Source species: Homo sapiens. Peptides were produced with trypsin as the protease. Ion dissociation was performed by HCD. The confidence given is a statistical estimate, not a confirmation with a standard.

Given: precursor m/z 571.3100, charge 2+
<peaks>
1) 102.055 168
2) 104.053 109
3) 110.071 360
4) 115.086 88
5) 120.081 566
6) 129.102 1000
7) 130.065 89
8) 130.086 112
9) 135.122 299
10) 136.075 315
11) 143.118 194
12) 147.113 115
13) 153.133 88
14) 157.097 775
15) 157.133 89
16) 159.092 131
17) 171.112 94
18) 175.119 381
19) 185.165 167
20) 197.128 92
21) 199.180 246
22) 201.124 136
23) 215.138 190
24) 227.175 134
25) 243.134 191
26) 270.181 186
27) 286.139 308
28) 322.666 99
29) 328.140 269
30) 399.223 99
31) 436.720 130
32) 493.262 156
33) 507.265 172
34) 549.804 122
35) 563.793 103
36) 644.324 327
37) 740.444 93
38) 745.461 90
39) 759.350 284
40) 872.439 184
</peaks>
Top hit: [Carbamyl]-ILLDHFANR, probability 70%; else [Carbamyl]-LLLDHFANR, probability 30%
I/L variants: identical fragment masses.
Observed mass: 1140.605 Da
Peak labels (top candidate):
mz,ion
110.071,imm H
120.081,imm F
129.102,a1
157.097,b1
175.119,y1
199.180,internal LL-CO
227.175,internal LL
270.181,b2
322.666,y5++
436.720,y7++
493.262,y8++
507.265,y4
644.324,y5
759.350,y6
872.439,y7